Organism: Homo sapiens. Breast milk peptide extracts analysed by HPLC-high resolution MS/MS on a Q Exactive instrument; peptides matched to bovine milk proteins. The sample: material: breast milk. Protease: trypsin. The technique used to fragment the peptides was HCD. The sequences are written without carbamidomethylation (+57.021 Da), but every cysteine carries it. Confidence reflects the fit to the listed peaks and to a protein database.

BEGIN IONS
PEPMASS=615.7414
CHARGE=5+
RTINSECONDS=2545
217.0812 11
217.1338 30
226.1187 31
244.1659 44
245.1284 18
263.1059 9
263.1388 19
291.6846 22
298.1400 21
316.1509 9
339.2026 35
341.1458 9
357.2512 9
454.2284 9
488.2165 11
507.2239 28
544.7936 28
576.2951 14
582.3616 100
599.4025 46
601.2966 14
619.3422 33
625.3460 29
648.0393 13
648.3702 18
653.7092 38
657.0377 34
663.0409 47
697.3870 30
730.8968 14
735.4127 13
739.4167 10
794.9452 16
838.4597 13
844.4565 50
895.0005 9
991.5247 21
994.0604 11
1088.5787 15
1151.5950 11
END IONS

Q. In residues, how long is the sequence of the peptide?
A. 27 residues.

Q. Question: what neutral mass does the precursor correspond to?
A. It is 3073.671 Da, since (m/z − 1.00728) × 5 gives that value.

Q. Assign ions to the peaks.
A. 244.1659 y2+ +PK, 357.2512 y3+ +I, 582.3616 y5+ +PQ, 291.6846 y5++, 697.3870 y6+ +D, 844.4565 y7+ +F, 991.5247 y8+ +F, 1088.5787 y9+ +P, 544.7936 y9++, 217.0812 b2+ +DT, 316.1509 b3+ +V, 1151.5950 b10+, 576.2951 b10++, 730.8968 b13++ +PVL, 794.9452 b14++ +K, 838.4597 b15++ +S, 625.3460 b17+++ +PT, 994.0604 b18++ +I, 663.0409 b18+++, 298.1400 b3-H2O+, 217.1338 internal PF-CO, 226.1187 internal PQ, 245.1284 internal PF, 263.1388 internal VY, 339.2026 internal PQI, 341.1458 internal DPQ, 454.2284 internal DPQI, 488.2165 internal FDPQ, 507.2239 internal PFFD

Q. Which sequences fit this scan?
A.
1. DTVYTKGRVMPVLKSPTIPFFDPQIPK, 99%